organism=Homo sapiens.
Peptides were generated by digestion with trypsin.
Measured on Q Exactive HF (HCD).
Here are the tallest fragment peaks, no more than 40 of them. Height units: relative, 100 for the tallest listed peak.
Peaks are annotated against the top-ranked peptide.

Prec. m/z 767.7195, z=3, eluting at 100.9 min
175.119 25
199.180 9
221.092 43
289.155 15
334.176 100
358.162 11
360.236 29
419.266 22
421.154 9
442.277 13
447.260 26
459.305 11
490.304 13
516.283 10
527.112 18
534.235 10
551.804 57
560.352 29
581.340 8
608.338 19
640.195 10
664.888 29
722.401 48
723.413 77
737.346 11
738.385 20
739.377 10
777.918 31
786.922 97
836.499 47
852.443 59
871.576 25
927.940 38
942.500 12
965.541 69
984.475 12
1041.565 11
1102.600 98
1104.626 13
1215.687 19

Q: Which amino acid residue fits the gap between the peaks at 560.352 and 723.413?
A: Observed 163.061, residue mass 163.063, matched to tyrosine (Y).

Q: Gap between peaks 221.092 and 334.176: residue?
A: The interval measures 113.084 and matches leucine or isoleucine (L/I), residue mass 113.084.

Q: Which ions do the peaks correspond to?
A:
y1 +R	175.119
y3 +GK	360.236
y4 +V	459.305
y5 +T	560.352
y6 +Y	723.413
y7 +I	836.499
y8 +E	965.541
y9 +H	1102.600
y9(2+)	551.804
y10 +I	1215.687
y11(2+) +L	664.888
y12(2+) +D	722.401
y13(2+) +E	786.922
y14(2+) +M	852.443
y15(2+) +C(triox)	927.940
y16(2+) +I	984.475
b2 +YG	221.092
b3 +I	334.176
b4 +I	447.260
y4-NH3	442.277
y13-H2O(2+)	777.918
a4	419.266
int EDL	358.162
int C(triox)MED	527.112

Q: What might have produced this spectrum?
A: YGIIC(triox)MEDLIHEIYTVGKR, probability 90%

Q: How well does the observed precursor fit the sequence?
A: Using the theoretical m/z of 767.7133, one obtains an error of +8.1 ppm.

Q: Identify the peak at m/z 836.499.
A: m/z: 836.499 | Ion: y7 | Description: the last 7 residues (IYTVGKR), charge 1+

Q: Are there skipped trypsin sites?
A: Number missed: 1, directly after K18.